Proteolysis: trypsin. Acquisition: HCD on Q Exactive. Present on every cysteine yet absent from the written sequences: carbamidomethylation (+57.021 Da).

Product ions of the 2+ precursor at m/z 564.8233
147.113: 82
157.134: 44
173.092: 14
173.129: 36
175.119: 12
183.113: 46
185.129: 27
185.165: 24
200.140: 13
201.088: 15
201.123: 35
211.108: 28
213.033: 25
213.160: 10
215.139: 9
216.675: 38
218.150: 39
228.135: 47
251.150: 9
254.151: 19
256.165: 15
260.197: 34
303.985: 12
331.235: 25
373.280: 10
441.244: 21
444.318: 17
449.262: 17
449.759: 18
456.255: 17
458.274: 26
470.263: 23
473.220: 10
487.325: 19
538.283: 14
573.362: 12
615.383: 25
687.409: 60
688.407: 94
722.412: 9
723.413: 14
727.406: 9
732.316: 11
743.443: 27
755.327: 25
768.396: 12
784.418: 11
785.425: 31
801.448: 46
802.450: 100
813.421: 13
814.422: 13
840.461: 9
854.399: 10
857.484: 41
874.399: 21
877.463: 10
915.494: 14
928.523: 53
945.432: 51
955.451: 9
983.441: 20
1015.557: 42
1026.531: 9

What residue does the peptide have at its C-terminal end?
K, lysine.

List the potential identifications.
LSANQQNILK
Reliability: 99%
Competing matches: none

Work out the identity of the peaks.
y(1) 147.11, a(2) 173.13, b(2)-H2O 183.11, b(2) 201.12, b(3)-H2O 254.15, y(2) 260.20, y(3) 373.28, y(8)-NH3^2 456.26, y(4) 487.33, y(5) 615.38, y(6) 743.44, y(7)-NH3 840.46, y(7) 857.48, y(8) 928.52, y(9) 1015.56

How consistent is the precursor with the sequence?
Expected m/z 564.8222; deviation +1.9 ppm.

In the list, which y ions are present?
y1, y2, y3, y4, y5, y6, y7, y8 and y9.